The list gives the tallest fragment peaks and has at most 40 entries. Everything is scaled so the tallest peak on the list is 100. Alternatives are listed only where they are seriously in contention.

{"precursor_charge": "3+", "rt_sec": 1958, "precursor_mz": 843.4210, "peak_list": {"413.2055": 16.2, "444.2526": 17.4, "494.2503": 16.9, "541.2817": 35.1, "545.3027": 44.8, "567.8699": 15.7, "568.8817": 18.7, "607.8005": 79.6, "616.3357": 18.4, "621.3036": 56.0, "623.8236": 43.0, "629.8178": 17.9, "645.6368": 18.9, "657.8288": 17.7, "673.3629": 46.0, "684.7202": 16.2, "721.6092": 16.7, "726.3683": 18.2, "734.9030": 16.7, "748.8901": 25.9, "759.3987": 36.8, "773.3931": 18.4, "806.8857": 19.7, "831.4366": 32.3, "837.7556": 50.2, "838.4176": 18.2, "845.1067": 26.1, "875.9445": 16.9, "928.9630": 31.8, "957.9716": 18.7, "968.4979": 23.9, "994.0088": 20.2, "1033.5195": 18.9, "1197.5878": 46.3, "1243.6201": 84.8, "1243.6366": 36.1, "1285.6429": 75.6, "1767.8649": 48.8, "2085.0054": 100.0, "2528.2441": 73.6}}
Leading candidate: ERDALTGAATLDAPISDASGATPTAR (confidence 90%)
Calculated monoisotopic mass: 2527.2514 Da | Intensity explained: 60% | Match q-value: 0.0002 | Precursor neutral mass: 2527.241 Da | Stretches of unproven order: E1-D12, P14-D17, A18-S19, P23-R26
Matched peaks: y(4) = 444.2526 | y(5) = 545.3027 | y(6) = 616.3357 | y(7) = 673.3629 | y(9) = 831.4366 | y(13) = 1243.6201 | y(14)++ = 657.8288 | b(12)++ = 607.8005 | b(13) = 1285.6429 | b(22) = 2085.0054 | y(19)-H2O = 1767.8649 | b(10)-H2O = 968.4979 | b(11)-H2O++ = 541.2817 | b(12)-NH3 = 1197.5878 | b(18)-H2O++ = 875.9445 | prec-NH3+++ = 837.7556 | prec = 2528.2441

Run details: Organism: Caulobacter vibrioides NA1000. The sample: strain: NA1000; medium: PYE. The proteins underwent trypsin digestion. Source instrument: timsTOF Pro.